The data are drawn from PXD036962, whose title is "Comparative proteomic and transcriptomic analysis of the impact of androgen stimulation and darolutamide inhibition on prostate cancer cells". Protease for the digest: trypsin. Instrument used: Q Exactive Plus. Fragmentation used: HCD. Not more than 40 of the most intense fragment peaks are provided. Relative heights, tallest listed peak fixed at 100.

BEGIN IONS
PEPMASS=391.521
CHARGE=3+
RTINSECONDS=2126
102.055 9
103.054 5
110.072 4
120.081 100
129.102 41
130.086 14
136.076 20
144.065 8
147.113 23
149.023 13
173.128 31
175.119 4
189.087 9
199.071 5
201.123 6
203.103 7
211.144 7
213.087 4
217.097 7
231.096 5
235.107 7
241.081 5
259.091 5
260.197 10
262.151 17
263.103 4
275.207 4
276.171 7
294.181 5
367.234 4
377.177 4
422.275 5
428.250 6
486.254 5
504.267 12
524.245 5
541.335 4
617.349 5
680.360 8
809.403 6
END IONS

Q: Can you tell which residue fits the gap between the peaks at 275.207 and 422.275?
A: Gap: 147.068 | Match: phenylalanine (F) | Residue mass: 147.068

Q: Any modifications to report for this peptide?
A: No, there is none to report.

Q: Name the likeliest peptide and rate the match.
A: FDTEEEFKK
P(correct): 99%

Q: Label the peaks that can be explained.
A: immonium E 102.06, immonium F 120.08, y1-H2O+ 129.10, y1-NH3+ 130.09, y1+ 147.11, a2+ 235.11, b2+ 263.10, y2+ 275.21, y3+ 422.28, y5+ 680.36, y6+ 809.40

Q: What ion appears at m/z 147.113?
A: The ion y1+ accounts for m/z 147.113: the last residue (K), charge 1+.

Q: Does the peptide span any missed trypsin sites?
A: 1 missed: after K8.